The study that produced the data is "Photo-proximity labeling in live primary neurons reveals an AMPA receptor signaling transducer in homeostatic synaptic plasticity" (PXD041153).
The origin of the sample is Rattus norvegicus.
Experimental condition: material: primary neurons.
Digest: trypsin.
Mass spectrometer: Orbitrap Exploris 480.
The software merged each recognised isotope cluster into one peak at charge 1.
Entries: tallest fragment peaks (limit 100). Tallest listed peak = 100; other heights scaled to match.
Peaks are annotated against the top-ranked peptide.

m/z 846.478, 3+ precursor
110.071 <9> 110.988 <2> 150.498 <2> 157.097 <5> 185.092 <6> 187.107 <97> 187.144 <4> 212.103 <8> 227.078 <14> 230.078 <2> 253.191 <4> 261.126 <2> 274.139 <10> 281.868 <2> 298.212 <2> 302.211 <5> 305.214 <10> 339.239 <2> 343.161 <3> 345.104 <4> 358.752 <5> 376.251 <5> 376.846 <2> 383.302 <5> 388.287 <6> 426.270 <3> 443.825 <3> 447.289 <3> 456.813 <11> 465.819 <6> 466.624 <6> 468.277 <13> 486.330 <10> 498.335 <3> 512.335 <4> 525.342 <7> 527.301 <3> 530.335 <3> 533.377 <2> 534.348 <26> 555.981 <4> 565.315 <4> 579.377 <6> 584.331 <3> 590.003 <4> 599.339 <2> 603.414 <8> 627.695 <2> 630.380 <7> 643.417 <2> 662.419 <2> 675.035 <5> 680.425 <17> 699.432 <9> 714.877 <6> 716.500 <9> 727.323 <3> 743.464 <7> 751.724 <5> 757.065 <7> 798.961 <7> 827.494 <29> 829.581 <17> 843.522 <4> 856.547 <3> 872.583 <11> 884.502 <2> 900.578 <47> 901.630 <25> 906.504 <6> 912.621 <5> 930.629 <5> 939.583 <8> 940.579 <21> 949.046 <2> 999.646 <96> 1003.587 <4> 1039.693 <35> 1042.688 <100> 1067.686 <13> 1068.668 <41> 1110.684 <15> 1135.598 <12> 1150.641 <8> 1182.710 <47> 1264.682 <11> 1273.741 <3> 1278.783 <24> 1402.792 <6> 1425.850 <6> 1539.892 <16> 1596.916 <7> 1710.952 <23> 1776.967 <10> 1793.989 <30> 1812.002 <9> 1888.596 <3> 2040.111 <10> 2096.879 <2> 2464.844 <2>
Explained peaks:
579.377,y2
680.425,y3
827.494,y4
940.579,y5
1110.684,y7
1273.741,y8
468.277,b1
900.578,b2
999.646,b3
1150.641,b4
1264.682,b5
662.419,y3-18
872.583,a2
305.214,cleaved tag
Candidate peptides: {"[TMTpro]-YK[TMTpro]VC[Trioxidation]NYGLIFTQK[TMTpro]": 0.90}
Modified residues: a TMTpro tag on the N-terminus, a TMTpro tag on K2, trioxidation on C4 and a TMTpro tag on K13
Organism: Rattus norvegicus